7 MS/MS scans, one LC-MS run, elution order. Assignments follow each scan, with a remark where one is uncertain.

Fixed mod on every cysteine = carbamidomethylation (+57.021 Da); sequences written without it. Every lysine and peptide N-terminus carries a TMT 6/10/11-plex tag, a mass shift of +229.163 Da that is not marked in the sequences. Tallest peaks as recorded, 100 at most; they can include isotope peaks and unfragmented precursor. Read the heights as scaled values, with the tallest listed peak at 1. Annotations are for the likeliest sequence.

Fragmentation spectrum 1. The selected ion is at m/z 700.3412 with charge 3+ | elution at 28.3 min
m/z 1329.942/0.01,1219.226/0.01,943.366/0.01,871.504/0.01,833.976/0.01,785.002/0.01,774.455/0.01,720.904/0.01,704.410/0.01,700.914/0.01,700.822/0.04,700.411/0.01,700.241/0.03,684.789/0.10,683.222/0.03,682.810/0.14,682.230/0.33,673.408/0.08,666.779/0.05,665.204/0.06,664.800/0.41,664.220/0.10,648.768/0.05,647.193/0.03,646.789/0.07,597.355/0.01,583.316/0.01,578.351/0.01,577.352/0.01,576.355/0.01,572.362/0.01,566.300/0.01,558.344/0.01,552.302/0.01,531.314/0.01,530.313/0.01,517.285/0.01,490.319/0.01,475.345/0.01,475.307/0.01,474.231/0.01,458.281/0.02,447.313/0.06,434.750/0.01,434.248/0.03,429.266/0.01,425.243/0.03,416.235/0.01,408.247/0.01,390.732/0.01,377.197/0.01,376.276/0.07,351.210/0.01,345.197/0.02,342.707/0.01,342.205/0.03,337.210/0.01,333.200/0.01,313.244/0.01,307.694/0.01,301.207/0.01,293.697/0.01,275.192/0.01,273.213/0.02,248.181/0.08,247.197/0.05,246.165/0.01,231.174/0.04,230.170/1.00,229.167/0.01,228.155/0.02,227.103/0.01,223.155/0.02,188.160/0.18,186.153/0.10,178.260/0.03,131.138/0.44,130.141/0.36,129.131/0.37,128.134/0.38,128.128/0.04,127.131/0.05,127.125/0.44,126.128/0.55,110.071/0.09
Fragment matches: no ion series assigned
ID: unidentified
Precursor neutral mass: 2098.002 Da

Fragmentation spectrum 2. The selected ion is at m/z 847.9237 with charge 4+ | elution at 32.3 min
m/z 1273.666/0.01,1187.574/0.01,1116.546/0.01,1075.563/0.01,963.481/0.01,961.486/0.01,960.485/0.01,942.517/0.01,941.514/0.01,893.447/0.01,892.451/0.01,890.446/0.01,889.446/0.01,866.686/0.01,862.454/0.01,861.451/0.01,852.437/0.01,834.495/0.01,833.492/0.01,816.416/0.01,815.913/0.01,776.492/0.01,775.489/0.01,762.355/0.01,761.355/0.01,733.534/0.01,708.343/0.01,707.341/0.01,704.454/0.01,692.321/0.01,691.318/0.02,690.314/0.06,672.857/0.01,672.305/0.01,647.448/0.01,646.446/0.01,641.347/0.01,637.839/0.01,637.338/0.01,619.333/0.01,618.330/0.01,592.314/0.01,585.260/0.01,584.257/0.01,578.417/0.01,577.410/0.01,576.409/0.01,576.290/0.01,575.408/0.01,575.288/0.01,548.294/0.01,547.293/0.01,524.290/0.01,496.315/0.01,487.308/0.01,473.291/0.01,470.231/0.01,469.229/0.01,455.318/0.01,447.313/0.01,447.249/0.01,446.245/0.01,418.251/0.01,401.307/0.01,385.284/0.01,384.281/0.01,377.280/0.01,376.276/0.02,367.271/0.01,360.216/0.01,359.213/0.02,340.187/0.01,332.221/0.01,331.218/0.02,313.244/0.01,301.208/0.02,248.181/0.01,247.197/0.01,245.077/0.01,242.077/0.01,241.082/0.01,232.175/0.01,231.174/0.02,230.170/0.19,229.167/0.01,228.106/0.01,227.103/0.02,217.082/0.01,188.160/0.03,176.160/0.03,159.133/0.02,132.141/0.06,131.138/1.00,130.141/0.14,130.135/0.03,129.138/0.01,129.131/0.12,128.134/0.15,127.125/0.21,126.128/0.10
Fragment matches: no ion series assigned
ID: not identified
Precursor neutral mass: 3387.666 Da

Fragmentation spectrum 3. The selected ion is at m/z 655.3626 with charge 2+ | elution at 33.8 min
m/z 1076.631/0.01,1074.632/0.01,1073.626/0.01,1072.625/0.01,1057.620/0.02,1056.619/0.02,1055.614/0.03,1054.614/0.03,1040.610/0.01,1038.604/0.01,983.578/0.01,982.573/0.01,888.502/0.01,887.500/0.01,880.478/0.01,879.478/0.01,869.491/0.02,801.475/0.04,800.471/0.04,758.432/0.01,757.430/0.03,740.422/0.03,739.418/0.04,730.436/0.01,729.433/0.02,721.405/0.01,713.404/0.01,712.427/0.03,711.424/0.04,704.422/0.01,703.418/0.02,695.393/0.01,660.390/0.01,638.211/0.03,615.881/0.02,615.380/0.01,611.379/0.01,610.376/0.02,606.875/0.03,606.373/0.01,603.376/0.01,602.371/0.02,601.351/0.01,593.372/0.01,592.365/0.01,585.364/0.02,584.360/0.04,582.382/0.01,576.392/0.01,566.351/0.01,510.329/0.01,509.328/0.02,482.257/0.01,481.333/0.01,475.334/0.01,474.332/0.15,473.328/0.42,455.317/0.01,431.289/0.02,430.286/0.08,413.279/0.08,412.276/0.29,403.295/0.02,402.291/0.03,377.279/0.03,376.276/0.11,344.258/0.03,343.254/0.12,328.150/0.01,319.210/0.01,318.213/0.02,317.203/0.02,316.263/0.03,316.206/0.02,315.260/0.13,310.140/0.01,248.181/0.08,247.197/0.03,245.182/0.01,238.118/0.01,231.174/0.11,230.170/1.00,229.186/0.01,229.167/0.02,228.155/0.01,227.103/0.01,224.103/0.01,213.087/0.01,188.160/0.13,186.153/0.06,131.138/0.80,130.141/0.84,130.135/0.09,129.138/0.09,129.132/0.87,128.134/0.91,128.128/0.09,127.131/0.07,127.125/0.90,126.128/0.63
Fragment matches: y1 +K = 376.28 | y2 +P = 473.33 | y3 +E = 602.37 | y4 +T = 703.42 | y5 +P = 800.47 | b1 +L = 343.25 | y2-H2O = 455.32 | y3-H2O = 584.36 | y6-H3PO4 = 869.49 | b2-H3PO4 = 412.28 | b3-H3PO4 = 509.33 | b4-H3PO4 = 610.38 | b5-H3PO4 = 739.42 | a1 = 315.26 | a2 = 482.26 | p-H3PO4 2+ = 606.37 | EP internal = 227.10 | PTE-H2O internal = 310.14 | PTE internal = 328.15 | cleaved tag = 230.17 | tag reporter = 126.13 | tag reporter = 127.13 | tag reporter = 127.13 | tag reporter = 128.13 | tag reporter = 128.13 | tag reporter = 129.13 | tag reporter = 129.14 | tag reporter = 130.14 | tag reporter = 130.14 | tag reporter = 131.14 | cleaved tag isotope = 231.17 | a1 isotope = 316.26 | b1 isotope = 344.26 | y1 isotope = 377.28 | b2-H3PO4 isotope = 413.28 | y2 isotope = 474.33 | y2 2nd isotope = 475.33 | b3-H3PO4 isotope = 510.33 | y3-H2O isotope = 585.36 | y3 isotope = 603.38 | b4-H3PO4 isotope = 611.38 | y4 isotope = 704.42 | b5-H3PO4 isotope = 740.42 | y5 isotope = 801.48
ID: LS(ph)PTEPK - probable
Elemental formula: C50[13C]8H99N10[15N]2O19P; Monoisotopic mass: 1308.7096 Da; Mass error: +0.8 ppm; Matched intensity: 88%; Protein: Secretory carrier-associated membrane protein 3 (SCAMP3, O14828); Precursor neutral mass: 1308.711 Da

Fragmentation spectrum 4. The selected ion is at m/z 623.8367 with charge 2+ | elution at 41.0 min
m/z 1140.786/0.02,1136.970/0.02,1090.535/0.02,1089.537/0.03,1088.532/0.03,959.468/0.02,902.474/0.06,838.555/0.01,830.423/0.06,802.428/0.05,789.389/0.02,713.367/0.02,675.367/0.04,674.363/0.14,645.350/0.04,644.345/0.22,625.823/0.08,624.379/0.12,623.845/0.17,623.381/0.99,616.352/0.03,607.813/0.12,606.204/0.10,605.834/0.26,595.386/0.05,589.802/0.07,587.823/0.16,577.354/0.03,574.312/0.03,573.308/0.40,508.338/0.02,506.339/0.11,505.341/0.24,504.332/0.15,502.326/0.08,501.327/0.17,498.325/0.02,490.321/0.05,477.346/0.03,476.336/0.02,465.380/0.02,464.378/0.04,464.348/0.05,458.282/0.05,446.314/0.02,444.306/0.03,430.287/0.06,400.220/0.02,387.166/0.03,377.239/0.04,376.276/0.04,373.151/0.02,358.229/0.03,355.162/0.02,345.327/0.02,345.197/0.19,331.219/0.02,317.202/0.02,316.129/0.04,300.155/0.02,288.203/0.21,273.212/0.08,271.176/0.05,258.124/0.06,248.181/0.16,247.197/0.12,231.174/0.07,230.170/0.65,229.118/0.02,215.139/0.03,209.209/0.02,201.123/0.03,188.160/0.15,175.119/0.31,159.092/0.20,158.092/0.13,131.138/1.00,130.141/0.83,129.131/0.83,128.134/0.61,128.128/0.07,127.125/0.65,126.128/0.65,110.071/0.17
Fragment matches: no ion series assigned
ID: no peptide assigned
Precursor neutral mass: 1245.659 Da

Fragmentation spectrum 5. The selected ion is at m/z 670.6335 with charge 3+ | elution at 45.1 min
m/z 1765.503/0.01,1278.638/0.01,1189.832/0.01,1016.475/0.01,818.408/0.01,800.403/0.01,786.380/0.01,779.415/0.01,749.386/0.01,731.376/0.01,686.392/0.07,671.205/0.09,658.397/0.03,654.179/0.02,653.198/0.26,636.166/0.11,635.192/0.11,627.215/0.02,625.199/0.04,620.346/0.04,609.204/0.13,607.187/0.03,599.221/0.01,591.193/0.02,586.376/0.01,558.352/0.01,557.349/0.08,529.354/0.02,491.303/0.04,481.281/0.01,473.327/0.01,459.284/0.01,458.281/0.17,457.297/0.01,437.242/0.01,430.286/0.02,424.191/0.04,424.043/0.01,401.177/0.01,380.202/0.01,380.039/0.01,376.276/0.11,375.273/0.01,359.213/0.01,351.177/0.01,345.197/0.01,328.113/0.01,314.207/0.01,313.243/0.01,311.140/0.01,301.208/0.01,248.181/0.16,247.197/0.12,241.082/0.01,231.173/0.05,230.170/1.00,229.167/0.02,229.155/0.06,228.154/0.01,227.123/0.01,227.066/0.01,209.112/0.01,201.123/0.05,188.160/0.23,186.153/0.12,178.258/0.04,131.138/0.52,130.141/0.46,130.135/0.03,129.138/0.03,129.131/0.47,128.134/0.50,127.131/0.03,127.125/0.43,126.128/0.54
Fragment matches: no ion series assigned
ID: unknown
Precursor neutral mass: 2008.879 Da

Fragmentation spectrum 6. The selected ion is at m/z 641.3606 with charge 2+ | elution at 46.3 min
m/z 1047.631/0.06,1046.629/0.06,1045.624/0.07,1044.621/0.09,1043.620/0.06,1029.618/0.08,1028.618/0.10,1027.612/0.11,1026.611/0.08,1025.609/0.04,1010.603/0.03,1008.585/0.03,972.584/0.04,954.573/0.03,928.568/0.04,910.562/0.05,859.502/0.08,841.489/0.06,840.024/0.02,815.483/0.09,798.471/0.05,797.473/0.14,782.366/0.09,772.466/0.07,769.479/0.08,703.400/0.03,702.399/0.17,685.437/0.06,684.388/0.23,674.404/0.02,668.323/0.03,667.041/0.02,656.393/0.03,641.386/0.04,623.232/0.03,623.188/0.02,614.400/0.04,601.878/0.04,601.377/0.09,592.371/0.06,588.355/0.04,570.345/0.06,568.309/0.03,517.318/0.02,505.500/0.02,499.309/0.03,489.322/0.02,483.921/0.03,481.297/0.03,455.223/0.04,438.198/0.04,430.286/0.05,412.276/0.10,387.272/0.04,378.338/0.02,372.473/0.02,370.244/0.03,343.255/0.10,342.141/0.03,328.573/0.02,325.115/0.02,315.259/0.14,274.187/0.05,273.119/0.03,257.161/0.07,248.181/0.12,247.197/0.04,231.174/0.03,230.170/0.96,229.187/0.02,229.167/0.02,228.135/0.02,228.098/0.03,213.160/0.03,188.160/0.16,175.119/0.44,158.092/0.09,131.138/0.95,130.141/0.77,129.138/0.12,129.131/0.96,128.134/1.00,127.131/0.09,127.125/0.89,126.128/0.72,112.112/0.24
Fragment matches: y1 +R = 175.12 | y2 +V = 274.19 | y3 +I = 387.27 | b1 +I = 343.26 | y1-NH3 = 158.09 | y2-NH3 = 257.16 | y3-NH3 = 370.24 | y8-H3PO4 = 841.49 | b6-H3PO4 = 797.47 | b7-H3PO4 = 910.56 | a1 = 315.26 | p-H3PO4 2+ = 592.37 | cleaved tag = 230.17 | tag reporter = 126.13 | tag reporter = 127.13 | tag reporter = 127.13 | tag reporter = 128.13 | tag reporter = 129.13 | tag reporter = 129.14 | tag reporter = 130.14 | tag reporter = 131.14 | cleaved tag isotope = 231.17 | b6-H3PO4 isotope = 798.47
ID: IASLS(ph)NIVR - favoured; ISALS(ph)NIVR - outside chance; IAS(ph)LSNIVR - outside chance
Precursor neutral mass: 1280.707 Da

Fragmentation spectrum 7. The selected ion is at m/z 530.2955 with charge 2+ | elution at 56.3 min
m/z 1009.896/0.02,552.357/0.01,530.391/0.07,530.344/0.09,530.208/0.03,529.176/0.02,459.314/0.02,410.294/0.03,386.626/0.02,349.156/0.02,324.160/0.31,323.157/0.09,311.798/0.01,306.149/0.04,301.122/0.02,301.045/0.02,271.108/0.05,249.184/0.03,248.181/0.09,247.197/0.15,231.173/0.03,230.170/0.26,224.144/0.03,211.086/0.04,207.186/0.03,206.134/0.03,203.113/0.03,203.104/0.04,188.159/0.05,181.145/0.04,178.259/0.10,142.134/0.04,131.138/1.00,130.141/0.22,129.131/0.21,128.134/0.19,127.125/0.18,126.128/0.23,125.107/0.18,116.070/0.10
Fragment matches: no ion series assigned
ID: unknown
Precursor neutral mass: 1058.576 Da

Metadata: This sample is of Homo sapiens origin. The protease used was trypsin. Recorded with HCD fragmentation (instrument: Orbitrap Fusion Lumos).